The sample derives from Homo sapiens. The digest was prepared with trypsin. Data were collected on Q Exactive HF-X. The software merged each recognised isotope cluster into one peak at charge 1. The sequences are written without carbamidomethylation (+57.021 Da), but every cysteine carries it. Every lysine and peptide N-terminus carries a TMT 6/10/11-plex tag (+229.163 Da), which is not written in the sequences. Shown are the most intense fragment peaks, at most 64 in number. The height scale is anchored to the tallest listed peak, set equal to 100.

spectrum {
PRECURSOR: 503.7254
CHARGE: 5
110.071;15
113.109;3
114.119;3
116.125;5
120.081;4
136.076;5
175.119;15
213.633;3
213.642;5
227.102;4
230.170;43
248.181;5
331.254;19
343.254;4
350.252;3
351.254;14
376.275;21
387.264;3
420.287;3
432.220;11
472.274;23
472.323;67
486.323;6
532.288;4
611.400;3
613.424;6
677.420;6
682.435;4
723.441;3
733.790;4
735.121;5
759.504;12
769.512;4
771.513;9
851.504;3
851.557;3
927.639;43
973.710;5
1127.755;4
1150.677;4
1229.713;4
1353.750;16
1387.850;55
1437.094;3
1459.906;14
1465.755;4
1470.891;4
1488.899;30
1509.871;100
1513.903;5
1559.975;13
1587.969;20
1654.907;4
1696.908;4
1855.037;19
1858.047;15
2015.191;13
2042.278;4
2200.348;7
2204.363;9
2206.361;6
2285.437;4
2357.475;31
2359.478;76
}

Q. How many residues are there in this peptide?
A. Number of residues: 13.

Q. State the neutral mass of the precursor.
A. 2513.591 Da, the result of (m/z minus 1.00728) times 5.

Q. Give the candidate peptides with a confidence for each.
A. KGKPSSDTVPKPK 0.99

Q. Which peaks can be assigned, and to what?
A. whole tag 230.170; y1 376.275; y4 927.639; a3 973.710; y6 1127.755; b7 1387.850; b8-18 1470.891; b8 1488.899; y10 1513.903; a9 1559.975; b9 1587.969; b11 2042.278

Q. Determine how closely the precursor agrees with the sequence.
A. The calculated value is m/z 503.7257, and the resulting error is -0.5 ppm.

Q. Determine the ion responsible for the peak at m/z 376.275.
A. m/z 376.275 is identified as y1, representing the last residue (K), charge 1+.

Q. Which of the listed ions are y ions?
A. y1, y4, y6 and y10.